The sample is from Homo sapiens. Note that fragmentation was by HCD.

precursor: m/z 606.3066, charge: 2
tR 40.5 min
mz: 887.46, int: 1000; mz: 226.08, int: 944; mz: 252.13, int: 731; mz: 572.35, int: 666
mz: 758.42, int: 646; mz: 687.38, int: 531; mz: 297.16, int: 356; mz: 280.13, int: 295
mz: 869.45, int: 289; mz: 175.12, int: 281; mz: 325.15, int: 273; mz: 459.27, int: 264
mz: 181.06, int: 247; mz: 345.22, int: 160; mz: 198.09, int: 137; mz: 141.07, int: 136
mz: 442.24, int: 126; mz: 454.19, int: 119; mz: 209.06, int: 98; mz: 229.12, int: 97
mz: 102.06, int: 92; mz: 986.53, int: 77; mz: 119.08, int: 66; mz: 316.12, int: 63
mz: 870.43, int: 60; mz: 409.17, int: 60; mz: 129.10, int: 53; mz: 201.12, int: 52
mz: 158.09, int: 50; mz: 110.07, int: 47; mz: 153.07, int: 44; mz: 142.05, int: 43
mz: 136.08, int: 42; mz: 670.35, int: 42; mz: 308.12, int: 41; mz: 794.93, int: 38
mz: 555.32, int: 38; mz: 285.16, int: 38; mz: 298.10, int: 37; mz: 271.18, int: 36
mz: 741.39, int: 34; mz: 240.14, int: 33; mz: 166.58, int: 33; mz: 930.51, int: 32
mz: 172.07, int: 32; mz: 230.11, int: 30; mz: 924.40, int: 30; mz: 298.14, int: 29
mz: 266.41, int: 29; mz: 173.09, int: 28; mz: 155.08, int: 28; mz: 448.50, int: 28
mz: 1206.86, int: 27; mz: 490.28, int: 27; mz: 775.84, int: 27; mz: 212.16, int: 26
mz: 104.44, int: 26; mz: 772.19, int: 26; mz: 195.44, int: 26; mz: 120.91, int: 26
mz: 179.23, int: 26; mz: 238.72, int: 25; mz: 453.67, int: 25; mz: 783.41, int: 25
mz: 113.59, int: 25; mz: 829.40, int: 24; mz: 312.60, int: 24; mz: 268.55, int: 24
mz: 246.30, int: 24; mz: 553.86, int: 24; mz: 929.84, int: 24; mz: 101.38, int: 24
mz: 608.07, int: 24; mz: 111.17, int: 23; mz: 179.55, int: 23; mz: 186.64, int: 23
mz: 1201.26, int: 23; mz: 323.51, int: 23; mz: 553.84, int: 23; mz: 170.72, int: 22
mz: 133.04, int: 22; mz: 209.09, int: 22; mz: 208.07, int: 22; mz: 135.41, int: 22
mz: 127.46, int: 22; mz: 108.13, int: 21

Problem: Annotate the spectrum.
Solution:
175.12 y1
345.22 y3
459.27 y4
572.35 y5
687.38 y6
758.42 y7
887.46 y8
986.53 y9
226.08 b2
325.15 b3
454.19 b4
158.09 y1-NH3
271.18 y2-NH3
442.24 y4-NH3
555.32 y5-NH3
670.35 y6-NH3
741.39 y7-NH3
869.45 y8-H2O
870.43 y8-NH3
209.06 b2-NH3
308.12 b3-NH3
198.09 a2
297.16 a3
172.07 int NG
201.12 int VE-CO
229.12 int VE
285.16 int ING
298.10 int EAD-H2O
316.12 int EAD
102.06 imm. E

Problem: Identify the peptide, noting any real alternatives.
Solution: [-17.0265]-QNVEADINGLR
Confidence: 0.99

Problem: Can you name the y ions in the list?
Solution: y1, y3, y4, y5, y6, y7, y8 and y9.